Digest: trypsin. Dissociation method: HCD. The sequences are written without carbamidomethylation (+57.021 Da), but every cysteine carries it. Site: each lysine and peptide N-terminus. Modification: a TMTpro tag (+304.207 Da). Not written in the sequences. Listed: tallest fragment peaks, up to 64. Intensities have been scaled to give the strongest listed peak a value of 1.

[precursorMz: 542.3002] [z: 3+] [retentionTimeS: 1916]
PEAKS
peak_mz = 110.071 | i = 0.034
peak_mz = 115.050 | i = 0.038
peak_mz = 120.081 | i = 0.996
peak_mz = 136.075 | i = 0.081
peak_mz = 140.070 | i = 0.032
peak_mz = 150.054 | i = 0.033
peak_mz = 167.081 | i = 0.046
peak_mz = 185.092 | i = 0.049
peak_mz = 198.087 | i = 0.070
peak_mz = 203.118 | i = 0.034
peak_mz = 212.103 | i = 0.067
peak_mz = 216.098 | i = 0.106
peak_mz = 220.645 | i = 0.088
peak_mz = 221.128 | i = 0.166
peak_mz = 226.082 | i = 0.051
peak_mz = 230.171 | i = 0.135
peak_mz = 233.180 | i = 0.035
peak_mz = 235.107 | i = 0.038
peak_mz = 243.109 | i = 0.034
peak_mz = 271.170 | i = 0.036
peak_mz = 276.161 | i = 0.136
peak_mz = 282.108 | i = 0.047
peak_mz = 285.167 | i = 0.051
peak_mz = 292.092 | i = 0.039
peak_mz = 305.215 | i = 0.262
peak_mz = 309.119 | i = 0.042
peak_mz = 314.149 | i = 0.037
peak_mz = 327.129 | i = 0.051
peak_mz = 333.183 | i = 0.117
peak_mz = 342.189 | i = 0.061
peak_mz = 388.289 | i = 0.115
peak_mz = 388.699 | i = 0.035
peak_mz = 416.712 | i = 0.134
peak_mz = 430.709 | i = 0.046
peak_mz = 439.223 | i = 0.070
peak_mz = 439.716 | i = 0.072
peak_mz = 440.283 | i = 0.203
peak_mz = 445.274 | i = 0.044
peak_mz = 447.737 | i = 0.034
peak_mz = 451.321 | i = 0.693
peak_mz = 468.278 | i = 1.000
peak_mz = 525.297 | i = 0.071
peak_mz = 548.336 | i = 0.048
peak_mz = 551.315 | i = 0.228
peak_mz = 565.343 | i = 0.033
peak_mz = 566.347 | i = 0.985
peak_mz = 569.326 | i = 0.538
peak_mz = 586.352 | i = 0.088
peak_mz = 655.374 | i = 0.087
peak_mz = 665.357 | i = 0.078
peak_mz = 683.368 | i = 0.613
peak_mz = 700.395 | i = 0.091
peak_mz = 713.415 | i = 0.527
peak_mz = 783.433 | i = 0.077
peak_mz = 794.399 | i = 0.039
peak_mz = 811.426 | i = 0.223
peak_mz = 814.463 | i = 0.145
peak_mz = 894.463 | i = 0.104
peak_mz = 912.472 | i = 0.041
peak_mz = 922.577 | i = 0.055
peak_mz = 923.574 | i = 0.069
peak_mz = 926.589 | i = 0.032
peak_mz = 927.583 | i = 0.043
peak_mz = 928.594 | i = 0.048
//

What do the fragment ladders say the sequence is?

The uncharged mass of the precursor at m/z 542.3002 (3+) is 1623.879 Da.

The y series is read from the C-terminus and starts from water plus a proton (19.018):
y1 451.321: +432.303 = K(+304.21)
y2 566.347: +115.026 = D
y3 713.415: +147.068 = F
y4 814.463: +101.048 = T
Difference between MH+ and the last y ion: 810.42 = an unresolved gap

b series, reading in from the N-terminus, initial value a proton (1.007):
b1 468.278: +467.271 = Y with the terminal +304.21
b2 569.326: +101.048 = T
b3 683.368: +114.042 = N
b4 811.426: +128.058 = Q
b5 912.472: +101.046 = T
Beyond the last b ion, up to the whole peptide (MH+, less water): 694.40 = an unresolved gap

The match is YTNQTFDK (calculated mass 1623.875 Da).

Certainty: almost certain
Peak assignments: 120.081 -> imm(F), 136.075 -> imm(Y), 198.087 -> internal TN-H2O, 216.098 -> internal TN, 243.109 -> internal NQ, 305.215 -> whole tag, 440.283 -> a1+, 451.321 -> y1+, 468.278 -> b1+, 548.336 -> y2-H2O+, 551.315 -> b2-H2O+, 566.347 -> y2+, 569.326 -> b2+, 655.374 -> a3+, 665.357 -> b3-H2O+, 683.368 -> b3+, 713.415 -> y3+, 783.433 -> a4+, 794.399 -> b4-NH3+, 811.426 -> b4+, 814.463 -> y4+, 894.463 -> b5-H2O+, 912.472 -> b5+